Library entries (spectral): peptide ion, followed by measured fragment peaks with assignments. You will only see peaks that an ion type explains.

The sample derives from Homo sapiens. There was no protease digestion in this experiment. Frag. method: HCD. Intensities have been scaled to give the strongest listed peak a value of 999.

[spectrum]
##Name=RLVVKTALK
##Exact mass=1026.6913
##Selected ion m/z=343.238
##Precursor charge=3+
129.10 : 999 y1-H2O, 130.09 : 377 y1-NH3, 147.11 : 408 y1, 253.17 : 91 b2-NH3,
260.20 : 198 y2, 270.19 : 224 b2, 331.24 : 74 y3, 341.27 : 338 a3,
369.26 : 508 b3, 432.28 : 151 y4, 440.33 : 322 a4, 468.33 : 140 b4,
560.38 : 97 y5, 596.43 : 133 b5
Posterior probability: 0.99